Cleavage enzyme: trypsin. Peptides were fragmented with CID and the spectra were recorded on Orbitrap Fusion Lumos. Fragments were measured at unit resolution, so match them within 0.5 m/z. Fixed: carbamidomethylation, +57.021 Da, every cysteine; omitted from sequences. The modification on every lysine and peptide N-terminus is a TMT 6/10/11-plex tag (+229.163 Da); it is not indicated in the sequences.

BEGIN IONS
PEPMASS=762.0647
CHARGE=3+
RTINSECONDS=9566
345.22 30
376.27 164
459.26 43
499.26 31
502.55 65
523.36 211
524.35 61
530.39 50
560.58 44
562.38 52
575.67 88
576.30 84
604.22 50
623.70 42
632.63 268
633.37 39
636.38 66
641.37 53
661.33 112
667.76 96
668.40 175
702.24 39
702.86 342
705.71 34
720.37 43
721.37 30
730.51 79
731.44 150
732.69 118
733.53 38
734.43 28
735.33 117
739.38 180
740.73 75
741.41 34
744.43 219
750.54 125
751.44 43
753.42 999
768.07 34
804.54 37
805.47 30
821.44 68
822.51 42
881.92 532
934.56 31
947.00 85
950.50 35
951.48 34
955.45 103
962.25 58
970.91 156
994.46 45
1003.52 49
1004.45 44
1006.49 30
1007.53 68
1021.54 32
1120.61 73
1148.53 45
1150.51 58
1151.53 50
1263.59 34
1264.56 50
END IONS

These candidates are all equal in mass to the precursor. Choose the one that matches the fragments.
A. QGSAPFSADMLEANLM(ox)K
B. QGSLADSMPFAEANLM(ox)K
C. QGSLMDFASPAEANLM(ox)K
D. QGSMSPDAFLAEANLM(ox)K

QGSMSPDAFLAEANLM(ox)K (D).

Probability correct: 0.99
Peak labels: 376.27: y1, 523.36: y2, 636.38: y3, 750.54: y4, 821.44: y5, 950.50: y6, 1021.54: y7, 641.37: y9^2+, 633.37: b4, 720.37: b5, 1150.51: b9, 575.67: b9^2+, 1263.59: b10, 768.07: b13^2+, 881.92: b15^2+, 632.63: b10^2+ or y9-H2O^2+, 667.76: b11^2+ or y10-H2O^2+, 524.35: y2 isotope, 751.44: y4 isotope, 822.51: y5 isotope, 1151.53: b9 isotope